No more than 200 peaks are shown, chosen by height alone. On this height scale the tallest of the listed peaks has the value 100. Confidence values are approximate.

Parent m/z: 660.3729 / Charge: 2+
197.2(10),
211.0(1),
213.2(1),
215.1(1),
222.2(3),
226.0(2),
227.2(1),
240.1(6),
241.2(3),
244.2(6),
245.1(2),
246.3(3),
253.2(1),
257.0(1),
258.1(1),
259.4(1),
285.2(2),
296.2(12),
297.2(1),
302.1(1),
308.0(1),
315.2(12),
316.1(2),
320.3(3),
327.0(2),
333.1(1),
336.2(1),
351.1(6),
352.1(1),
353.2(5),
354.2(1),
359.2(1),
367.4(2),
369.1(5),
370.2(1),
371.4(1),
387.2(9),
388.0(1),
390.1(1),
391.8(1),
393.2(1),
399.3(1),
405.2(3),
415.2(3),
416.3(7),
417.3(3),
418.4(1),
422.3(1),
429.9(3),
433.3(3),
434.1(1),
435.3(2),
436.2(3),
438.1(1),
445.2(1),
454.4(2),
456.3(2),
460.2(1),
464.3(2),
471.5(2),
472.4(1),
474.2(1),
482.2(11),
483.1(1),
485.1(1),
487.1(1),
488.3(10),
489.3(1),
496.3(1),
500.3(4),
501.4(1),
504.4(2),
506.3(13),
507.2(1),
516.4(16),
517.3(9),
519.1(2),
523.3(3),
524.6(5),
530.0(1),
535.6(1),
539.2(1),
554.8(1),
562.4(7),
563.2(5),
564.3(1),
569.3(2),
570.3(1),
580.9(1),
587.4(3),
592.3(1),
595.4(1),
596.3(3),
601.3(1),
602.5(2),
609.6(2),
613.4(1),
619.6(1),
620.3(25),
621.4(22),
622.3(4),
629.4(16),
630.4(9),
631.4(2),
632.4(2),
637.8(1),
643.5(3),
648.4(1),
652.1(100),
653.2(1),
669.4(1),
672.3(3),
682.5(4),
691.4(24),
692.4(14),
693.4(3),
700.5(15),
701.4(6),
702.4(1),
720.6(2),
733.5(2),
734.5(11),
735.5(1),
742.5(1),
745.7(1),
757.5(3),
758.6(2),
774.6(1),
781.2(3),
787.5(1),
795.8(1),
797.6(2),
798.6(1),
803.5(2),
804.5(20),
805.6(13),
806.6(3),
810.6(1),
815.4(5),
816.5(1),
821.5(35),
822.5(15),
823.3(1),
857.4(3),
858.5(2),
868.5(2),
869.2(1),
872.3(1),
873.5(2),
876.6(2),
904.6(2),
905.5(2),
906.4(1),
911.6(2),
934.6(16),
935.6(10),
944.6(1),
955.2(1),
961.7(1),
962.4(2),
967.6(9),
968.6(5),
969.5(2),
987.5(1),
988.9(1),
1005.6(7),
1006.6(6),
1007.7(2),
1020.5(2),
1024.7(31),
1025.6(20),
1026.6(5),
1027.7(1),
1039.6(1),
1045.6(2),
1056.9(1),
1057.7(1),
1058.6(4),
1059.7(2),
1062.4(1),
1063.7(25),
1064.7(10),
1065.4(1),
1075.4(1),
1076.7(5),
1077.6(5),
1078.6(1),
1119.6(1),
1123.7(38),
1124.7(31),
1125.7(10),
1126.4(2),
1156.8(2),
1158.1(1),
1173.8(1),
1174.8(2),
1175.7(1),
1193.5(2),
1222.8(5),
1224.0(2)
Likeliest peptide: PVVGYIAGFTAPK - 99%
Precursor error: +2.1 ppm
Intensity explained: 40%
Backbone bonds with an ion: 11 of 12
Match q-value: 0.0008
From protein: Succinate--CoA ligase [ADP-forming] subunit alpha (sucD, U1EX27)
Measured neutral mass: 1318.731 Da
Interpreted peaks: b2 = 197.2, y2 = 244.2, b3 = 296.2, y3 = 315.2, b4 = 353.2, b4 iso1 = 354.2, y4 = 416.3, a5 = 488.3, b5 = 516.4, y11²⁺ = 562.4, y6 = 620.3, b6 = 629.4, b7-H2O = 682.5, y7 = 691.4, y7 iso1 = 692.4, b7 = 700.5, b7 iso1 = 701.4, b8 = 757.5, y8 = 804.5, y8 iso1 = 805.6, y9 = 967.6, y9 iso1 = 968.6, b10 = 1005.6, y10 = 1024.7, y10 iso1 = 1025.6, b11-H2O = 1058.6, b11-H2O iso1 = 1059.7, b11 = 1076.7, y11 = 1123.7, y11 iso1 = 1124.7, y12 = 1222.8, y12 iso1 = 1224.0

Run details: In terms of species, the sample is from Cutibacterium granulosum DSM 20700. Proteins were digested with trypsin. Instrument used: Orbitrap Fusion Lumos. Fragmentation used: CID. Fragment m/z values are accurate only to about 0.5.